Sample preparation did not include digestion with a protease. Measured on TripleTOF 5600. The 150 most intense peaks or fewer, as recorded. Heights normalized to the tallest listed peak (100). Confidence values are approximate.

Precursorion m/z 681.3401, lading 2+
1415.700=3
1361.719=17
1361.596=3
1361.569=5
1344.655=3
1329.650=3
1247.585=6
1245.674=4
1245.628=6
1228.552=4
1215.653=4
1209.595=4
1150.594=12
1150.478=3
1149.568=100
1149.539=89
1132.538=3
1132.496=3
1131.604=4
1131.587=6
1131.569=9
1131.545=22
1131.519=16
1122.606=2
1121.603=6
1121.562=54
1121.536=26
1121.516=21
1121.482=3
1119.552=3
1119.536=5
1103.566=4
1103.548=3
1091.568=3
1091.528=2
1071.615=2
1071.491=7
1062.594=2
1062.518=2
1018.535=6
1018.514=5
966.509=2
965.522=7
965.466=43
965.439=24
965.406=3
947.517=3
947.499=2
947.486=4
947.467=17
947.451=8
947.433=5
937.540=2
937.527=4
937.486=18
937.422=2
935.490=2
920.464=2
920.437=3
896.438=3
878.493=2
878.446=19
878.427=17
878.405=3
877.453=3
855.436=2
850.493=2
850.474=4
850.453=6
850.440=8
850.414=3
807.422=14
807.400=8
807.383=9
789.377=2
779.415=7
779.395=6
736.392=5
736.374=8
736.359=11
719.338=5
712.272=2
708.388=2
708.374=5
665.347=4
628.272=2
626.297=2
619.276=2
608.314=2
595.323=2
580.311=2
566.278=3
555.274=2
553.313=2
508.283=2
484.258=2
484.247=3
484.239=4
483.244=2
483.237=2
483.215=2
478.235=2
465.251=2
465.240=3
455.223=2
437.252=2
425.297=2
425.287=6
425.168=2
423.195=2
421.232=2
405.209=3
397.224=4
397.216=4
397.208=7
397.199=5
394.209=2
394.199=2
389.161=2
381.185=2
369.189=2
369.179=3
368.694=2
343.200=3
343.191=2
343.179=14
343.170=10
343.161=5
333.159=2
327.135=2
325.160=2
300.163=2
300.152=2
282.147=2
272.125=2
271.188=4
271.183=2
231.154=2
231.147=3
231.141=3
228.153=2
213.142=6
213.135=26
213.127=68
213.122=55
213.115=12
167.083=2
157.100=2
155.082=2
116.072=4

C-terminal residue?
That is proline (P).

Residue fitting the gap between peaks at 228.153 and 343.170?
Subtraction gives 115.017, which matches the residue mass of aspartate (D) (115.027).

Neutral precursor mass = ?
1360.666 Da, the result of (m/z minus 1.00728) times 2.

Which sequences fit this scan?
ARDPPAGAAASPSPP
Assignment confidence: 0.99

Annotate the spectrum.
m/z 116.07: y(1)
m/z 213.12: y(2)
m/z 228.15: b(2)
m/z 272.13: internal-SPS
m/z 282.15: y(3)-H2O
m/z 300.15: y(3)
m/z 325.16: b(3)-H2O
m/z 333.16: b(7)++
m/z 343.16: internal-ASPS
m/z 343.17: b(3)
m/z 368.69: b(8)++
m/z 369.18: internal-SPSP
m/z 369.19: internal-RDP
m/z 394.21: internal-PPAGA
m/z 397.21: y(4)
m/z 423.20: b(4)-NH3
m/z 465.24: internal-PPAGAA
m/z 483.24: b(11)++
m/z 484.24: y(5)
m/z 555.27: y(6)
m/z 566.28: b(13)-H2O++
m/z 608.31: b(6)
m/z 626.30: y(7)
m/z 665.35: b(7)
m/z 708.37: a(8)
m/z 719.34: b(8)-NH3
m/z 736.36: y(9)-H2O
m/z 736.37: b(8)
m/z 779.42: a(9)
m/z 789.38: b(9)-H2O
m/z 807.40: b(9)
m/z 850.45: a(10)
m/z 878.45: b(10)
m/z 937.49: a(11)
m/z 947.47: b(11)-H2O
m/z 965.47: b(11)
m/z 1062.52: b(12)
m/z 1121.56: a(13)
m/z 1131.55: b(13)-H2O
m/z 1132.50: b(13)-NH3
m/z 1149.57: b(13)

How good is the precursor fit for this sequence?
Against the calculated m/z of 681.3440, the error is -5.8 ppm.

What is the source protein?
Polycystin-2 (PKD2, Q13563), residues 64 to 78.

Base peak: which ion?
mz=1149.568; ion=b(13); description=the first 13 residues (ARDPPAGAAASPS), charge 1+

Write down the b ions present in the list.
b2, b3, b6, b7, b8, b9, b10, b11, b12 and b13.